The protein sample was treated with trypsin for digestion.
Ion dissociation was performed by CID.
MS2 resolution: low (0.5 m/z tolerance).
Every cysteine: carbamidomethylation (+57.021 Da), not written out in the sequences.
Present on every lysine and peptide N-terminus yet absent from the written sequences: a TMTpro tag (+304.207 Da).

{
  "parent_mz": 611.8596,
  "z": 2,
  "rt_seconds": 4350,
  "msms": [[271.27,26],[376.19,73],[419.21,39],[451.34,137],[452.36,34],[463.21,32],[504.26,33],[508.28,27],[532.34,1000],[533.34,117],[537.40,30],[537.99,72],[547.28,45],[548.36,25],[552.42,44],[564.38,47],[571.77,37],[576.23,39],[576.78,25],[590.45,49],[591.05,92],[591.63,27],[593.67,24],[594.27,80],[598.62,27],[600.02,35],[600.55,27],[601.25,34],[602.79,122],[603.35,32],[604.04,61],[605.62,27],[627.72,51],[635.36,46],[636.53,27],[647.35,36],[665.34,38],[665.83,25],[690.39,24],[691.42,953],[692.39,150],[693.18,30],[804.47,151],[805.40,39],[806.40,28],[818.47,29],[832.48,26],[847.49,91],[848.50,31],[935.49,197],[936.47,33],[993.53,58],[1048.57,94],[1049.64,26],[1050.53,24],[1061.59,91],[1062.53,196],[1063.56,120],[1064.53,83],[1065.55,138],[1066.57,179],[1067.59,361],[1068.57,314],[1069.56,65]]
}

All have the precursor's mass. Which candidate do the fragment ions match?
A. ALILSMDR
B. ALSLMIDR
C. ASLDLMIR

Chosen: C (ASLDLMIR).

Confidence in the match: 99%
Identified fragments:
mz,ion
271.27,y2-NH3
376.19,b1
419.21,y3
463.21,b2
532.34,y4
533.34,y4 13C
602.79,precursor-H2O++
647.35,y5
691.42,b4
692.39,b4 13C
804.47,b5
805.40,b5 13C
847.49,y7
848.50,y7 13C
935.49,b6
936.47,b6 13C
1048.57,b7
1049.64,b7 13C